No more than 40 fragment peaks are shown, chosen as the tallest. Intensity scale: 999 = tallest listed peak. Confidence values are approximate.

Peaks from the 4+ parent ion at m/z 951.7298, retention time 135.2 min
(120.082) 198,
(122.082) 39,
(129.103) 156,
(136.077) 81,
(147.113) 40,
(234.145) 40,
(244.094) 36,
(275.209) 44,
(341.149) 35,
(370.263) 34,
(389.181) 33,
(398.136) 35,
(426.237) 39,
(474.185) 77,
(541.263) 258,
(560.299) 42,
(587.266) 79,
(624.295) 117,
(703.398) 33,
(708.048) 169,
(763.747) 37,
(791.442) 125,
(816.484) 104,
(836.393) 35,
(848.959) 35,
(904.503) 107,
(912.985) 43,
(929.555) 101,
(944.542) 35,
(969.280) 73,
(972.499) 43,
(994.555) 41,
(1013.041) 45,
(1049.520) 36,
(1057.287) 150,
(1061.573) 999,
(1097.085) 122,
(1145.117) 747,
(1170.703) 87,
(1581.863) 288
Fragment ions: {"147.113": "y(1)", "275.209": "y(2)", "703.398": "y(6)", "816.484": "y(7)", "929.555": "y(8)", "1170.703": "y(10)", "1581.863": "y(14)", "791.442": "y(14)^2", "848.959": "y(15)^2", "912.985": "y(16)^2", "1013.041": "y(18)^2", "1061.573": "y(19)^2", "708.048": "y(19)^3", "1097.085": "y(20)^2", "1049.520": "b(10)", "129.103": "y(1)-H2O", "541.263": "int PSIQD", "120.082": "imm F", "136.077": "imm Y"}
Possible peptides:
#1 SKYGLDATNVGDEGGFAPSIQDPNEALQLLEDAIKK (0.90)
PTMs: none
Formula: C166H263N43O59
Monoisotopic mass: 3802.8901 Da
Precursor error: -0.0 ppm
Share of listed intensity explained: 61%
Cleavages seen: 13 of 35
Observed mass: 3802.890 Da
Residues whose order the peaks leave open: S1-V10, G11-F16, S19-I20, P23-A26, L27-Q28, E31-I34

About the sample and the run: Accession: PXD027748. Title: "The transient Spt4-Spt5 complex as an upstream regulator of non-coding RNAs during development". The origin of the sample is Paramecium tetraurelia. Experimental condition: material: whole-cell extract; time: beginning of sexual cycle (meiosis); medium: WGP medium, then starved; extract: anti-FLAG immunoprecipitate. The proteins had been digested by trypsin. The spectra were recorded on Q Exactive.